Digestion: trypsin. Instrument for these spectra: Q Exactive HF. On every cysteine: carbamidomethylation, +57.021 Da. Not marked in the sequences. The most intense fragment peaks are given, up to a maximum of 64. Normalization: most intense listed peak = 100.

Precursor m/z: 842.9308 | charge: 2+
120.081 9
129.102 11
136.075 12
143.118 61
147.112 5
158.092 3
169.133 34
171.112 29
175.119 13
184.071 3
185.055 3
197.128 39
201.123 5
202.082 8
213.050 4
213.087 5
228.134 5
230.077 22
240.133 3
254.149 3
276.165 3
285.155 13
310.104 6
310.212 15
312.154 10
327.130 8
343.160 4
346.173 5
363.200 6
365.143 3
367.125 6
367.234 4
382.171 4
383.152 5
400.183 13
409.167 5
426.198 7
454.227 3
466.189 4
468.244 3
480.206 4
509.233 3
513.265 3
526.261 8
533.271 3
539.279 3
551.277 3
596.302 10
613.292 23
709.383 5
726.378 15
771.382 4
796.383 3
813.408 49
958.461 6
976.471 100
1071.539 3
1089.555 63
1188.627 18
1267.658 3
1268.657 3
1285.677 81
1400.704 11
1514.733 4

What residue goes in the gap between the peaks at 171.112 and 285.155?
The two peaks differ by 114.043; this matches asparagine (N), residue mass 114.043.

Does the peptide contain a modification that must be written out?
Nope.

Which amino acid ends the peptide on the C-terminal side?
That is arginine (R).

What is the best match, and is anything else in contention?
GINDPVIYSISYSTR
How sure: firm

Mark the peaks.
136.075 Imm-Y; 143.118 a2; 158.092 y1-NH3; 169.133 internal PV-CO; 171.112 b2; 175.119 y1; 197.128 internal PV; 201.123 internal SI; 202.082 internal ND-CO; 213.087 internal DP; 228.134 internal IN; 230.077 internal ND; 276.165 y2; 285.155 b3; 310.212 internal PVI; 312.154 internal DPV; 327.130 internal NDP; 343.160 internal IND; 346.173 y3-NH3; 363.200 y3; 382.171 b4-H2O; 383.152 b4-NH3; 400.183 b4; 426.198 internal NDPV; 480.206 b5-NH3; 509.233 y4-NH3; 526.261 y4; 596.302 b6; 613.292 y5; 709.383 b7; 726.378 y6; 796.383 y7-NH3; 813.408 y7; 958.461 y8-H2O; 976.471 y8; 1071.539 y9-H2O; 1089.555 y9; 1188.627 y10; 1267.658 y11-H2O; 1268.657 y11-NH3; 1285.677 y11; 1400.704 y12; 1514.733 y13

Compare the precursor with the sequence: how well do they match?
Since the calculated m/z is 842.9307, the error works out to +0.1 ppm.